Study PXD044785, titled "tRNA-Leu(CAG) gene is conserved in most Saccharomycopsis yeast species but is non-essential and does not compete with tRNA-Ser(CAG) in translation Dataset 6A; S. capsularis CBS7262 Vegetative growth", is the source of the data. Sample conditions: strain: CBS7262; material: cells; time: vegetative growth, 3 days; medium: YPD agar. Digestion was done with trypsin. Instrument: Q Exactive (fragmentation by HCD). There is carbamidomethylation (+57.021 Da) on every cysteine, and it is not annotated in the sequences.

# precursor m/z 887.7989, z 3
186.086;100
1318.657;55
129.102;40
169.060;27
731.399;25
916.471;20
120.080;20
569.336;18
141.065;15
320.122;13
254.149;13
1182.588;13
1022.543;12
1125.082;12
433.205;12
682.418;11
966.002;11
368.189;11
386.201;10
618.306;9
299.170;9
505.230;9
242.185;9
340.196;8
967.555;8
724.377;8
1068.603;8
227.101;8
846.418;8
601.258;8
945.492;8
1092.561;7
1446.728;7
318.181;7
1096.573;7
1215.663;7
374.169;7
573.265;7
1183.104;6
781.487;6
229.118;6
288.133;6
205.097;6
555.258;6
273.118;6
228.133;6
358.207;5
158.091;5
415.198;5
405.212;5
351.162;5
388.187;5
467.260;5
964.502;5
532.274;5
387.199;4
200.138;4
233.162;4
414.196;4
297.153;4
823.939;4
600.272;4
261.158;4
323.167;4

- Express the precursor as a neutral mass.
  The expression (m/z − 1.00728) × 3 evaluates to 2660.375 Da.

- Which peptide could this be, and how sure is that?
  ANIDGFLVGGASLKPEFVDIINSRE (firm)

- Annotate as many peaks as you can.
  120.080 immonium F, 158.091 a2, 169.060 b2-NH3, 186.086 b2, 200.138 internal NI-CO, 205.097 internal GF, 227.101 internal PE, 228.133 internal NI, 229.118 internal ID, 233.162 internal FL-CO, 242.185 internal LK, 261.158 internal FL, 273.118 internal GGAS, 299.170 b3, 318.181 internal GFL, 320.122 internal DGF, 374.169 y3-NH3, 386.201 a4, 414.196 b4, 415.198 y7-NH3²⁺, 433.205 internal IDGF, 505.230 y4, 600.272 b6-H2O, 601.258 b6-NH3, 618.306 y5, 731.399 y6, 823.939 y14²⁺, 846.418 y7, 916.471 y17²⁺, 945.492 y8, 966.002 b19²⁺, 1022.543 b20²⁺, 1092.561 y9, 1318.657 y11, 1446.728 y12

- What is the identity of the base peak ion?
  At m/z 186.086 the ion is b2, which denotes the first 2 residues (AN), charge 1+.